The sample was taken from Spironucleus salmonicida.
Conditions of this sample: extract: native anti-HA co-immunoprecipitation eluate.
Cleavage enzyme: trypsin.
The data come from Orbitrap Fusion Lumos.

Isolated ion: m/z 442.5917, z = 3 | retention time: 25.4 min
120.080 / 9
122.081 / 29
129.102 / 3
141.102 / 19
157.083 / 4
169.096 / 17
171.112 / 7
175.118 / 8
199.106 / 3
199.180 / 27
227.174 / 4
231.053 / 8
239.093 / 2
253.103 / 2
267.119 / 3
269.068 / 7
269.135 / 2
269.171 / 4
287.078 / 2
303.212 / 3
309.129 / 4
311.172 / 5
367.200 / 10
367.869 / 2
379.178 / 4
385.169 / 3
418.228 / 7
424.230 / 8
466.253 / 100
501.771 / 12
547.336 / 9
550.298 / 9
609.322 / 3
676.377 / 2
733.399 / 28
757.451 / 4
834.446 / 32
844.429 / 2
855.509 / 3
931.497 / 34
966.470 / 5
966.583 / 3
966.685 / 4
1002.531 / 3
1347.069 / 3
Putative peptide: LLPAPTGELMKR
Confidence: 99%
Other possibilities: none in contention
Molecular formula: C59H104N16O16S; Monoisotopic mass: 1324.7537 Da; Error: -0.3 ppm; Bonds covered: 9 of 11; Taxon: Spironucleus salmonicida; Observed mass: 1324.753 Da; Order taken from the database: L9-M10
Identified fragments:
- PA-CO internal, 141.102
- PA internal, 169.096
- PT-CO internal, 171.112
- y1, 175.118
- PT internal, 199.106
- a2, 199.180
- b2, 227.174
- y2, 303.212
- y6++, 367.200
- PTGE internal, 385.169
- y8++, 466.253
- y9++, 501.771
- y4, 547.336
- y10++, 550.298
- y5, 676.377
- y6, 733.399
- y7, 834.446
- y8, 931.497
- y9, 1002.531